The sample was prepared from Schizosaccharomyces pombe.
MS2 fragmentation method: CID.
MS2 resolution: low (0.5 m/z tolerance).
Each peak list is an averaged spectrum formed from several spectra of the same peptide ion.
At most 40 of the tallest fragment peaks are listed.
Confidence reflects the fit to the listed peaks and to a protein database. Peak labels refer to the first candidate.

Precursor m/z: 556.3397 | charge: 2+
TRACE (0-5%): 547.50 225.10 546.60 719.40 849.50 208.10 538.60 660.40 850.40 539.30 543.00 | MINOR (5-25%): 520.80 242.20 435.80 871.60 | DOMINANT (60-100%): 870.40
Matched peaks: y8 = 870.40; y8++ = 435.80; b2 = 242.20; b2-NH3 = 225.10; y8 iso1 = 871.60
Best match: LQPLLETIGK
Est. probability: 90%
Not ruled out: nothing close
Elemental formula: C51H90N12O15
Calculated monoisotopic mass: 1110.6649 Da
Explained intensity: 77%
Source protein: Uncharacterized protein C663.15c (SPCC663.15c, O74521)
Protein positions: 76-85
Protein's organism: Schizosaccharomyces pombe
Stretches of unproven order: L1-Q2, P3-K10